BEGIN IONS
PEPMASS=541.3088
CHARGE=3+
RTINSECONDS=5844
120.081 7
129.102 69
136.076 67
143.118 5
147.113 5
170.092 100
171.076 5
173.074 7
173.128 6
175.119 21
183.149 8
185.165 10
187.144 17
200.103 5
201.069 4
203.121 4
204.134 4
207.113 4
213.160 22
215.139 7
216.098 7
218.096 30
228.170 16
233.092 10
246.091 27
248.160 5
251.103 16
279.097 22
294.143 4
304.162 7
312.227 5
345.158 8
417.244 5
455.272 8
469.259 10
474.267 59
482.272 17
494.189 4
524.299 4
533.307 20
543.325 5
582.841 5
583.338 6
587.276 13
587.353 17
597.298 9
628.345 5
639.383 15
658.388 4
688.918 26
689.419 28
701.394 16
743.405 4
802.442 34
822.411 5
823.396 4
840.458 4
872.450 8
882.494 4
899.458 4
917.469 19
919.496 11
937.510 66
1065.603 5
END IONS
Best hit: (+57.02)-GMVLVKPGSITPHTK
Certainty: weak
Also possible: GM(+57.02)VLVKPGSITPHTK [very weak]
Measured neutral mass: 1620.905 Da
Labelled peaks for the leading candidate:
mz,ion
147.113,y(1)
248.160,y(2)
482.272,y(4)
840.458,y(8)
937.510,y(9)
469.259,y(9)^2
1065.603,y(10)
533.307,y(10)^2
582.841,y(11)^2
639.383,y(12)^2
688.918,y(13)^2
246.091,b(2)
345.158,b(3)
129.102,y(1)-18
919.496,y(9)-18
524.299,y(10)-18^2
218.096,a(2)
312.227,VLV internal
583.338,y(11)^2 isotope
689.419,y(13)^2 isotope

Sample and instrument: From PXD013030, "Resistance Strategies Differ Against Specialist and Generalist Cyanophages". The sample: organism: Synechococcus; treatment: cyanophage infection. Digested with trypsin. Acquisition: HCD on Q Exactive.